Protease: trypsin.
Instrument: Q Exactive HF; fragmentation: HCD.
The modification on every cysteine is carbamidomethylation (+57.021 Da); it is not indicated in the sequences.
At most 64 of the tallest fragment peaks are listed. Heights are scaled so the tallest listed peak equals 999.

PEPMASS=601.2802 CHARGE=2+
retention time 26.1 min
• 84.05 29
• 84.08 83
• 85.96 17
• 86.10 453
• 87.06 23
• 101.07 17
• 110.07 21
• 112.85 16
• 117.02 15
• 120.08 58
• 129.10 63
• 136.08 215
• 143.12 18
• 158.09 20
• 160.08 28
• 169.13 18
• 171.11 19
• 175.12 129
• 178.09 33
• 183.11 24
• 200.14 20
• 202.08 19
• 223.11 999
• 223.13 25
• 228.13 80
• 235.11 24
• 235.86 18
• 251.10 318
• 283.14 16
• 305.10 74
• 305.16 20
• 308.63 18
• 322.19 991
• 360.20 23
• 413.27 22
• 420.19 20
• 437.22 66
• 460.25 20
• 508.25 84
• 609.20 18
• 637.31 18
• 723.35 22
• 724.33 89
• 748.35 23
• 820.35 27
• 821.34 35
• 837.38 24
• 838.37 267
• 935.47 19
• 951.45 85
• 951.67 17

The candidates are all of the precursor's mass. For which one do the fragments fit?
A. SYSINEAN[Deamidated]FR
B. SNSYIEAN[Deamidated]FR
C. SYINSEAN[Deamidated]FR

Chosen: C (SYINSEAN[Deamidated]FR).

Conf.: 99%
Marked peaks: imm(E-H2O) = 84.05 | imm(L/I) = 86.10 | imm(N) = 87.06 | imm(F) = 120.08 | imm(Y) = 136.08 | y1-NH3 = 158.09 | y1 = 175.12 | internal-IN-CO = 200.14 | internal-NS = 202.08 | a2 = 223.11 | internal-IN = 228.13 | b2 = 251.10 | y2-NH3 = 305.16 | y2 = 322.19 | y3-NH3 = 420.19 | y3 = 437.22 | y4 = 508.25 | y6 = 724.33 | y7-H2O = 820.35 | y7-NH3 = 821.34 | y7 = 838.37 | y8 = 951.45